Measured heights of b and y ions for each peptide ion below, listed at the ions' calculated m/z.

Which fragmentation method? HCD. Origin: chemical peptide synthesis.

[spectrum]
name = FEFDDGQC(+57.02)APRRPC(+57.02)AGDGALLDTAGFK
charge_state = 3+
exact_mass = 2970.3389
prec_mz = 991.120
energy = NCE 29
No.	m/z	RelativeIntensity	annotation
1	147.113	57	y1+
2	277.118	39	b2+
3	294.181	31	y2+
4	351.203	67	y3+
5	422.240	26	y4+
6	523.287	65	y5+
7	638.314	19	y6+
8	824.909	14	y16++
9	990.410	100	b17++
10	1110.981	32	b20++
11	1167.523	26	b21++
12	1225.037	82	b22++
13	1275.560	29	b23++
14	1339.590	56	b25++

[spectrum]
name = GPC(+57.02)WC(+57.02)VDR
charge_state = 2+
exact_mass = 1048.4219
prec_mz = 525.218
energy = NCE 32
No.	m/z	RelativeIntensity	annotation
1	155.081	29	b2+
2	175.119	30	y1+
3	290.146	10	y2+
4	315.112	42	b3+
5	389.214	15	y3+
6	448.181	11	y6++
7	496.707	33	y7++
8	549.245	66	y4+
9	735.324	100	y5+
10	895.355	83	y6+

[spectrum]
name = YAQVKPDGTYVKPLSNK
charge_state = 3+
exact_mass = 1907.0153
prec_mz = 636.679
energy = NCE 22
No.	m/z	RelativeIntensity	annotation
1	147.113	14	y1+
2	235.108	41	b2+
3	343.713	16	y6++
4	363.166	44	b3+
5	462.235	33	b4+
6	474.779	20	y8++
7	553.814	75	y10++
8	558.325	100	y5+
9	659.854	92	y12++
10	686.420	44	y6+
11	723.901	79	y13++
12	773.435	88	y14++
13	802.409	25	b7+
14	837.465	48	y15++
15	881.462	15	b16++
16	960.479	28	b9+
17	1123.542	21	b10+
18	1222.610	25	b11+

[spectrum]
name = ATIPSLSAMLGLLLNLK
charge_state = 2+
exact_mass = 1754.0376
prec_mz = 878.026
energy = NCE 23
No.	m/z	RelativeIntensity	annotation
1	147.113	2	y1+
2	173.092	1	b2+
3	260.197	3	y2+
4	286.176	1	b3+
5	374.240	6	y3+
6	487.324	5	y4+
7	583.345	3	b6+
8	600.408	6	y5+
9	670.377	1	b7+
10	713.492	2	y6+
11	735.442	100	y14++
12	770.513	12	y7+
13	791.984	12	y15++
14	872.455	2	b9+
15	883.598	6	y8+
16	985.539	1	b10+
17	1014.638	6	y9+
18	1085.675	4	y10+
19	1172.707	13	y11+
20	1285.791	3	y12+
21	1469.876	14	y14+

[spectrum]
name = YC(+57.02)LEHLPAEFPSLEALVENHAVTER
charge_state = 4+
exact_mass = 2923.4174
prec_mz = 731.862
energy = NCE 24
No.	m/z	RelativeIntensity	annotation
1	175.119	2	y1+
2	304.162	1	y2+
3	324.101	6	b2+
4	352.147	1	b5++
5	356.690	1	y6++
6	405.209	3	y3+
7	408.689	3	b6++
8	413.712	2	y7++
9	437.185	1	b3+
10	457.215	1	b7++
11	478.233	2	y8++
12	492.734	4	b8++
13	494.263	1	y13+++
14	504.278	2	y4+
15	527.767	4	y9++
16	555.625	100	y15+++
17	557.255	25	b9++
18	566.228	1	b4+
19	575.315	3	y5+
20	584.309	5	y10++
21	604.648	22	y16+++
22	619.828	12	y11++
23	630.790	18	b10++
24	679.316	3	b11++
25	684.349	20	y12++
26	703.287	4	b5+
27	703.692	15	y19+++
28	712.374	2	y6+
29	722.832	2	b12++
30	740.891	13	y13++
31	741.387	9	y20+++
32	779.374	1	b13++
33	784.407	23	y14++
34	787.073	1	y21+++
35	816.371	19	b6+
36	826.417	2	y7+
37	830.087	1	y22+++
38	832.934	100	y15++
39	843.895	1	b14++
40	867.782	6	y23+++
41	879.414	1	b15++
42	906.468	9	y16++
43	913.424	1	b7+
44	921.125	2	y24+++
45	935.956	1	b16++
46	955.459	4	y8+
47	970.989	3	y17++
48	984.461	3	b8+
49	1006.508	1	y18++
50	1054.528	3	y9+
51	1055.034	7	y19++
52	1111.576	1	y20++
53	1113.503	21	b9+
54	1167.612	1	y10+
55	1238.649	1	y11+
56	1260.572	21	b10+
57	1367.691	1	y12+
58	1444.657	1	b12+

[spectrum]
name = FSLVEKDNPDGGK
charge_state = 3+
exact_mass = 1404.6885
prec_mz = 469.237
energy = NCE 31
No.	m/z	RelativeIntensity	annotation
1	131.081	1	y3++
2	147.113	13	y1+
3	204.134	7	y2+
4	235.108	50	b2+
5	237.121	11	y5++
6	261.156	55	y3+
7	348.192	4	b3+
8	376.183	8	y4+
9	410.216	1	b7++
10	415.704	33	y8++
11	473.235	45	y5+
12	480.225	43	y9++
13	529.759	97	y10++
14	576.303	1	b5+
15	586.301	99	y11++
16	587.278	28	y6+
17	629.817	100	y12++
18	702.305	36	y7+
19	819.425	1	b7+
20	830.400	31	y8+
21	933.468	1	b8+
22	959.443	42	y9+
23	1058.511	13	y10+

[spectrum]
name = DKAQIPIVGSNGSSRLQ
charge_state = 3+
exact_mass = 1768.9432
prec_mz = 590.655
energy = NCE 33
No.	m/z	RelativeIntensity	annotation
1	147.076	35	y1+
2	244.129	15	b2+
3	260.160	9	y2+
4	278.658	3	b5++
5	315.166	6	b3+
6	327.184	35	b6++
7	381.199	4	y7++
8	383.727	4	b7++
9	416.262	8	y3+
10	433.261	2	b8++
11	443.225	24	b4+
12	461.771	1	b9++
13	502.760	4	y10++
14	503.294	40	y4+
15	505.287	1	b10++
16	556.309	100	b5+
17	559.302	1	y11++
18	562.309	2	b11++
19	590.326	55	y5+
20	590.820	7	b12++
21	607.828	18	y12++
22	647.347	90	y6+
23	653.362	28	b6+
24	664.370	2	y13++
25	761.390	43	y7+
26	766.446	79	b7+
27	848.422	23	y8+
28	865.514	11	b8+
29	905.444	78	y9+
30	922.536	7	b9+
31	1004.512	30	y10+
32	1009.568	2	b10+
33	1117.596	2	y11+

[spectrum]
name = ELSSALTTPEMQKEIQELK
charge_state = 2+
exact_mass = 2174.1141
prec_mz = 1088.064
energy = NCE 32
No.	m/z	RelativeIntensity	annotation
1	147.113	17	y1+
2	243.134	54	b2+
3	260.197	54	y2+
4	330.166	10	b3+
5	389.239	31	y3+
6	488.235	79	b5+
7	517.298	19	y4+
8	601.319	18	b6+
9	630.382	14	y5+
10	686.861	32	y11++
11	759.425	18	y6+
12	887.520	14	y7+
13	1372.714	100	y11+
14	1473.762	19	y12+
15	1574.809	12	y13+

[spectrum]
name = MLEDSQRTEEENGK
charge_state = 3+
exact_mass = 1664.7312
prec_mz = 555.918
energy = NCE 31
No.	m/z	RelativeIntensity	annotation
1	147.113	6	y1+
2	204.134	23	y2+
3	245.132	18	b2+
4	318.177	5	y3+
5	374.174	1	b3+
6	447.220	4	y4+
7	545.745	2	b9++
8	545.760	2	y9++
9	576.262	2	y5+
10	589.276	19	y10++
11	646.789	22	y11++
12	711.311	100	y12++
13	767.853	56	y13++
14	806.353	1	y7+

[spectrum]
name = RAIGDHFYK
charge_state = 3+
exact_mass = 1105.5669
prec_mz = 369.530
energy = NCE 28
No.	m/z	RelativeIntensity	annotation
1	147.113	24	y1+
2	228.146	16	b2+
3	257.143	3	b5++
4	297.655	24	y4++
5	310.176	17	y2+
6	325.672	82	b6++
7	341.230	6	b3+
8	355.169	2	y5++
9	383.680	3	y6++
10	398.251	15	b4+
11	399.206	24	b7++
12	440.222	1	y7++
13	457.245	23	y3+
14	480.738	6	b8++
15	513.278	100	b5+
16	594.303	4	y4+
17	650.337	50	b6+
18	709.330	1	y5+
19	766.352	6	y6+
20	797.405	5	b7+

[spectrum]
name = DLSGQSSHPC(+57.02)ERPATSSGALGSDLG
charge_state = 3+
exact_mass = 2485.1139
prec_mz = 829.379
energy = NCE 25
No.	m/z	RelativeIntensity	annotation
1	189.123	14	y2+
2	229.118	13	b2+
3	316.150	3	b3+
4	373.172	19	b4+
5	561.288	5	y6+
6	812.353	15	b8+
7	812.363	15	b15++
8	855.879	4	b16++
9	899.395	6	b17++
10	927.905	6	b18++
11	949.937	4	y19++
12	963.424	61	b19++
13	1019.966	35	b20++
14	1048.477	15	b21++
15	1091.993	15	b22++
16	1129.509	9	y23++
17	1149.506	100	b23++

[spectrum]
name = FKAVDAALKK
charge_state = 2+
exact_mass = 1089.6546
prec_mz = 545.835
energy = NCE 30
No.	m/z	RelativeIntensity	annotation
1	147.113	13	y1+
2	275.208	10	y2+
3	276.171	40	b2+
4	347.208	13	b3+
5	388.292	4	y3+
6	408.253	1	y8++
7	446.276	4	b4+
8	459.329	2	y4+
9	472.300	37	y9++
10	530.366	12	y5+
11	561.303	6	b5+
12	632.340	1	b6+
13	645.393	16	y6+
14	703.377	4	b7+
15	744.461	22	y7+
16	815.499	100	y8+
17	943.594	2	y9+
18	944.556	4	b9+